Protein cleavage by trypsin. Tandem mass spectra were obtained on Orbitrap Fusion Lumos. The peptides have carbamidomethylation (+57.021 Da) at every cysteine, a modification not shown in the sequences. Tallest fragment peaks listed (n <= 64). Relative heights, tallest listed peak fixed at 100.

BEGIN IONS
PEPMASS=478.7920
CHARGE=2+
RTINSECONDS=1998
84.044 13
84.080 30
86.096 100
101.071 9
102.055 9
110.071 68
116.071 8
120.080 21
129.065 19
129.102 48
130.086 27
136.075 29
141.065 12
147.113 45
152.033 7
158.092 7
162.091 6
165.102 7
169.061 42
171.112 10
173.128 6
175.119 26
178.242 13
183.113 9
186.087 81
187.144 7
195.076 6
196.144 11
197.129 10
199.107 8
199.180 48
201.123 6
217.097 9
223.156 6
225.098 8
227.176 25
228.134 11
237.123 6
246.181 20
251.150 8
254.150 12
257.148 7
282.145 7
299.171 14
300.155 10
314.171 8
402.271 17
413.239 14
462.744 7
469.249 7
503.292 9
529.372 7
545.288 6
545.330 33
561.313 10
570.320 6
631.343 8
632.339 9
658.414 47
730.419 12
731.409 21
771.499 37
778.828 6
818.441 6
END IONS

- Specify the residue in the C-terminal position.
  Lysine, written K.

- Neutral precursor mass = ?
  Mass (neutral) 955.569 Da, computed as (m/z − 1.00728) × 2.

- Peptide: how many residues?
  The peptide has 9 residues.

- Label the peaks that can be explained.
  147.113: y1
246.181: y2
402.271: y4
545.330: y5
658.414: y6
771.499: y7
186.087: b2
299.171: b3
129.102: y1-H2O
130.086: y1-NH3
169.061: b2-NH3
282.145: b3-NH3
158.092: a2
199.180: int IL-CO
227.176: int IL
257.148: int LE[+14.0157]
300.155: int E[+14.0157]GV
314.171: int LE[+14.0157]G
413.239: int LE[+14.0157]GV
84.044: immonium Q-NH3
84.080: immonium K-NH3
86.096: immonium L/I
101.071: immonium Q

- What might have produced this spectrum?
    GQILE[+14.0157]GVVK [90%]

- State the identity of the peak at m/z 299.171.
  m/z 299.171 is b3: the first 3 residues (GQI), charge 1+.